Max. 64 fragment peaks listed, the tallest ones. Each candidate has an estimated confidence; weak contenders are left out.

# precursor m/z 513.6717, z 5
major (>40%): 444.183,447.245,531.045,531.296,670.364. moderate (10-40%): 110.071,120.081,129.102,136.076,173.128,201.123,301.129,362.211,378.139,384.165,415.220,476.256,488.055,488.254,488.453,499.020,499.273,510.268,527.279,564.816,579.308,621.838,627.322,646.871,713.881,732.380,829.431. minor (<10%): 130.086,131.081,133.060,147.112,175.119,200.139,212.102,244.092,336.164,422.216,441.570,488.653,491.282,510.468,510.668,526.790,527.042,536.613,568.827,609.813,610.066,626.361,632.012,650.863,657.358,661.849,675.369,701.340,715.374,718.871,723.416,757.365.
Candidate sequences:
1) RGDDARPGPWRPFVKPGGWREK, 0.90
Error: -3.4 ppm | Matched intensity: 26% | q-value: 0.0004 | Neutral mass: 2563.322 Da
Interpreted peaks:
120.081	imm(F)
129.102	y1-H2O
130.086	y1-NH3
147.112	y1
212.102	int PGG
301.129	int GGW
336.164	b6(2+)
415.220	y7(2+)
422.216	b11(3+)
444.183	b4
510.268	prec-NH3(5+)
510.468	prec-NH3(5+) 13C
510.668	prec-NH3(5+) 13C2
536.613	b14(3+)
579.308	b15(3+)
632.012	y16(3+)
650.863	y11(2+)
732.380	y6
829.431	y7

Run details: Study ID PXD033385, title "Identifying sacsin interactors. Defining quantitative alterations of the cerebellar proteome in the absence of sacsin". Species listed for the study: Homo sapiens and Mus musculus. Experimental condition: strain: C57BL/6; material: cerebellum; genotype: wild type; extract: whole tissue lysate (8 M urea); method: Orbitrap Exploris 480. Digestion enzyme: trypsin. Fragmentation by HCD.